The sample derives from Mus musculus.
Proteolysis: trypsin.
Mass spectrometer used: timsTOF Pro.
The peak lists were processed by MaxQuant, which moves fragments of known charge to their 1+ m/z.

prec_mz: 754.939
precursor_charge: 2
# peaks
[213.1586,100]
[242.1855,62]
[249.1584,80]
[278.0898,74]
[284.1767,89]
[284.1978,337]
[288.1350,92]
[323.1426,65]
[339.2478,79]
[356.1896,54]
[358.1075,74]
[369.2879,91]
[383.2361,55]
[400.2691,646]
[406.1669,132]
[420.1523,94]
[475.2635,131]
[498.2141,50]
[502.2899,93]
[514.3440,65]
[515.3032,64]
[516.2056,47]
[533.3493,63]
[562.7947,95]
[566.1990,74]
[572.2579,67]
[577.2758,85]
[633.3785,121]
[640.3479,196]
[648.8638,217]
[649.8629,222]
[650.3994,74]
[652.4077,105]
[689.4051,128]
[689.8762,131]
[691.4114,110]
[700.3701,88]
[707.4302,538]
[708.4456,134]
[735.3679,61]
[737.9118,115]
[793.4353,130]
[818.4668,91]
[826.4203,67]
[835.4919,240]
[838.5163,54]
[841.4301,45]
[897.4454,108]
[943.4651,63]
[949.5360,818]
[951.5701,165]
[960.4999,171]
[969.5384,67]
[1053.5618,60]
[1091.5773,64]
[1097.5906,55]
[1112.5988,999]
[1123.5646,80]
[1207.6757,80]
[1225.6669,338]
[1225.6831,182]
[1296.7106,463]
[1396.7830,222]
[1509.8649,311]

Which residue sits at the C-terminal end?
R = arginine.

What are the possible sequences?
1. LVALYNQGHIKPR, 0.99

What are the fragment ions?
1112.5988 [y9], 949.5360 [y8], 400.2691 [y3], 707.4302 [y6], 1296.7106 [y11], 284.1978 [b3], 835.4919 [y7], 648.8638 [y11(2+)], 640.3479 [y11-NH3(2+)], 1225.6831 [y10], 475.2635 [y8(2+)], 689.8762 [y12-NH3(2+)], 633.3785 [y5-NH3], 213.1586 [b2], 818.4668 [y7-NH3], 242.1855 [internal IK], 383.2361 [y3-NH3]

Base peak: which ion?
m/z 1112.5988 is y9: the last 9 residues (YNQGHIKPR), charge 1+.

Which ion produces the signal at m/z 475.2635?
The signal at m/z 475.2635 is annotated y8(2+): the last 8 residues (NQGHIKPR), charge 2+.